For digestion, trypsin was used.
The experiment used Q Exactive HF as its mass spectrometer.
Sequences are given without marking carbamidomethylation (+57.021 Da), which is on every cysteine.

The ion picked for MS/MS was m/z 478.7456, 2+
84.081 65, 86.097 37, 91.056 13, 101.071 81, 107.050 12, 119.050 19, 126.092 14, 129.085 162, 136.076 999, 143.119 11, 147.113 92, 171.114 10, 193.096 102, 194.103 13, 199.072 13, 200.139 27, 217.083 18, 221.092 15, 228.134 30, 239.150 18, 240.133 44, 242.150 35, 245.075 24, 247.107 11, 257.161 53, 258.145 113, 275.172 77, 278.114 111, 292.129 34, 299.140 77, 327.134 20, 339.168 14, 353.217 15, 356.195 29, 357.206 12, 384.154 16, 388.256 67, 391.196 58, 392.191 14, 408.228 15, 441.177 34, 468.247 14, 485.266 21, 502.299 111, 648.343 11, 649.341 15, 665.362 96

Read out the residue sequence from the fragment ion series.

The precursor m/z of 478.7456 at charge 2+ translates to a neutral mass of 955.477 Da.

y series, C-terminal residue first, counted from water plus a proton (19.018):
y1 147.113: +128.095 = K
y2 275.172: +128.059 = Q
y3 388.256: +113.084 = L/I
y4 502.299: +114.043 = N
y5 665.362: +163.063 = Y
What remains between the final y ion and the whole peptide (MH+)? 291.12 = a gap that may be Q + Y (this step gives no order)

Result: (291.12 Da)YNLQK, incomplete where a mass is shown. Each L may be isoleucine.

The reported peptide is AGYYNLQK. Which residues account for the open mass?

AGY weighs 291.122, for the gap of 291.12.
Total: 955.476 Da calculated, 955.477 Da from the precursor.

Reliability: 0.99
Labelled peaks:
147.113	y1
275.172	y2
388.256	y3
502.299	y4
665.362	y5
292.129	b3
257.161	y2-H2O
258.145	y2-NH3
101.071	a2
193.096	internal GY-CO
200.139	internal NL-CO
221.092	internal GY
228.134	internal NL
242.150	internal LQ
278.114	internal YN
299.140	internal YY-CO
327.134	internal YY
356.195	internal NLQ
384.154	internal GYY
391.196	internal YNL
441.177	internal YYN
84.081	imm. K-NH3
86.097	imm. L/I
136.076	imm. Y